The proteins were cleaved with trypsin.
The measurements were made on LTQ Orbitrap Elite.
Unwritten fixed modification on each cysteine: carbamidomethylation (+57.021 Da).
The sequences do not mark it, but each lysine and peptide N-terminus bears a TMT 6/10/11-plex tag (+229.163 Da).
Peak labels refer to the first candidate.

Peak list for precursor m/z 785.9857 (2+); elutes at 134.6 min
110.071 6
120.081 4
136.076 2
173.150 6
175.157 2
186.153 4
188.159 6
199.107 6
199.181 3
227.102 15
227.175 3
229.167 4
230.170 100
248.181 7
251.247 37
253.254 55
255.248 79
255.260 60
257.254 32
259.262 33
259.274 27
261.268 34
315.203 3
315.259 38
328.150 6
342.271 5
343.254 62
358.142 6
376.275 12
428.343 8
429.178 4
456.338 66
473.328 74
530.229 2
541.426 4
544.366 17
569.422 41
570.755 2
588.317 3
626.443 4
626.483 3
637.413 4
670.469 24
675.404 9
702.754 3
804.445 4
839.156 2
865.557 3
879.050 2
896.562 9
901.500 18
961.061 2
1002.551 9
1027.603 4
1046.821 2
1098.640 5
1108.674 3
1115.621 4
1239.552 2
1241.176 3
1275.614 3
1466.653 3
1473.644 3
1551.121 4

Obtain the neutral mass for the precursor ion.
1569.957 Da, found by subtracting 1.00728 from the m/z and multiplying the difference by 2.

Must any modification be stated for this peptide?
None to report.

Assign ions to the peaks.
mz,ion
199.11,int TP
199.18,int LI-CO
227.10,int PE
227.18,int LI
230.17,cleaved tag
315.26,a1
328.15,int TPE
343.25,b1
358.14,int PEM
376.28,y1
428.34,a2
429.18,int PEMA
456.34,b2
473.33,y2
541.43,a3
544.37,y3
569.42,b3
670.47,b4
675.40,y4
804.45,y5
896.56,b6
901.50,y6
1002.55,y7
1027.60,b7
1098.64,b8

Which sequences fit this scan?
ILITPEMAPK - 99%

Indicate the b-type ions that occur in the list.
b1, b2, b3, b4, b6, b7 and b8.